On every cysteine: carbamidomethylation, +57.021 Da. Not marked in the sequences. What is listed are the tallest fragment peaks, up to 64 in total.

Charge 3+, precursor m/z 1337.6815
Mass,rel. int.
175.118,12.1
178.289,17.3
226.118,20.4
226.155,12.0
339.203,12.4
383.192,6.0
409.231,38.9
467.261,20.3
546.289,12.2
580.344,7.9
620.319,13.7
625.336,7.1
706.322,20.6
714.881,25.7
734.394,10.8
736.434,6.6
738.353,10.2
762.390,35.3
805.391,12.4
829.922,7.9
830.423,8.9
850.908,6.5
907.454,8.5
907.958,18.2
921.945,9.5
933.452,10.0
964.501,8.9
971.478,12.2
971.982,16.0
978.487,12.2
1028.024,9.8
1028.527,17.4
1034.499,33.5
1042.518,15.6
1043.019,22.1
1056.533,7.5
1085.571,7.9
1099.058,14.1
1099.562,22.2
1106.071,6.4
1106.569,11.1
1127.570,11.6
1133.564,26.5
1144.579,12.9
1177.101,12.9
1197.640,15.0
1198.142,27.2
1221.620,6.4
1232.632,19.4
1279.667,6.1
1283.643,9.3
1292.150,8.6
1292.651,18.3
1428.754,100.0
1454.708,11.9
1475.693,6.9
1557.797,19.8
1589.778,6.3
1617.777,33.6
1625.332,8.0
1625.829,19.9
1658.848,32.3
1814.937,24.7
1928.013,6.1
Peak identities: 175.118 is y1 | 409.231 is y3 | 546.289 is y4 | 706.322 is y5 | 805.391 is y6 | 933.452 is y7 | 1034.499 is y8 | 1133.564 is y9 | 1232.632 is y10 | 1428.754 is y12 | 714.881 is y12^2+ | 1557.797 is y13 | 1658.848 is y14 | 829.922 is y14^2+ | 1814.937 is y16 | 1928.013 is y17 | 1197.640 is y21^2+ | 1625.332 is y28^2+ | 625.336 is b6 | 762.390 is b7 | 1144.579 is b11 | 1454.708 is b13 | 1617.777 is b14 | 921.945 is b16^2+ | 978.487 is b17^2+ | 1042.518 is b18^2+ | 1099.058 is b19^2+ | 1127.570 is b20^2+ | 1177.101 is b21^2+ | 1292.150 is b23^2+ | 1283.643 is b23-NH3^2+ | 734.394 is a7 | 1589.778 is a14 | 226.118 is internal PQ | 226.155 is internal PK | 339.203 is internal PQL | 383.192 is internal PGLD | 467.261 is internal PQLQ | 580.344 is internal PQLQL | 620.319 is internal PKQEH | 830.423 is y14^2+ isotope | 1043.019 is b18^2+ isotope | 1099.562 is b19^2+ isotope | 1198.142 is y21^2+ isotope | 1292.651 is b23^2+ isotope | 1625.829 is y28^2+ isotope
Peptide call: AAPKQEHPGLDYFYPQLQLGVTEPVVVTQVCHPHR (99%)
Molecular formula: C182H276N50O51S
Monoisotopic mass: 4010.0261 Da
Error: -0.9 ppm
Cleavages seen: 22 of 34
Protein: Tudor domain-containing protein 6 (Tdrd6, P61407)
Organism: Mus musculus
Residues the ladder does not order: A1-E6, P8-D11, Y12-F13, P15-Q16, P24-V25, P33-H34

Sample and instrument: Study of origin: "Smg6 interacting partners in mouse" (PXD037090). The sample comes from Mus musculus. Sample details: material: chromatoid body from testis; genotype: control (Smg6 floxed, Ngn3-Cre negative); extract: DDX4 immunoprecipitation (chromatoid body isolation). The sample was digested using trypsin. MS instrument: LTQ Orbitrap Elite | fragmentation: HCD.